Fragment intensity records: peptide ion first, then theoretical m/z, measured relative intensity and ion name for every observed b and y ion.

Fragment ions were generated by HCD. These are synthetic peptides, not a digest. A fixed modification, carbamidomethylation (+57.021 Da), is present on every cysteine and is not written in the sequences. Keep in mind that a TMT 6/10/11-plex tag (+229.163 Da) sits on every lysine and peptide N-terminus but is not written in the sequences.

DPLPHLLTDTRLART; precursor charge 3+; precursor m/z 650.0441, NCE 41
120.066 2 y1
276.167 2 y2
308.698 35 y5 2+
345.197 61 b1
347.204 3 y3
359.222 48 y6 2+
395.226 37 b5 2+
416.735 2 y7 2+
442.250 20 b2
451.768 9 b6 2+
460.288 10 y4
508.311 2 b7 2+
523.801 2 y9 2+
555.334 100 b3
652.387 8 b4
666.872 1 b10 2+
697.399 15 y12 2+
717.437 6 y6
744.922 2 b11 2+
789.446 9 b5
802.468 18 y14 2+
832.464 2 y7
836.983 1 b13 2+
902.530 2 b6
933.511 2 y8
1046.595 2 y9
1231.688 3 b9

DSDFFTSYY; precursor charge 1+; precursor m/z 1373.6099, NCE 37
345.197 15 b1
432.229 6 b2
547.256 100 b3
694.325 29 b4
841.393 16 b5
942.441 5 b6
1029.473 3 b7

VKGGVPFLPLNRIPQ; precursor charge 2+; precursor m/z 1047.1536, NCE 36
147.076 20 y1
244.129 60 y2
329.239 30 b1
357.213 6 y3
513.314 7 y4
572.368 38 b7 2+
627.357 5 y5
628.910 62 b8 2+
677.437 3 b9 2+
686.497 36 b2
733.979 11 b10 2+
740.441 4 y6
743.518 13 b3
791.000 11 b11 2+
800.539 39 b4
837.494 50 y7
869.051 100 b12 2+
883.038 29 y14 2+
899.608 82 b5
925.593 32 b13 2+
950.578 7 y8
974.119 9 b14 2+
1097.647 5 y9
1143.729 35 b7
1194.699 72 y10
1256.813 60 b8
1293.768 5 y11
1350.789 12 y12
1407.811 33 y13
1765.069 10 y14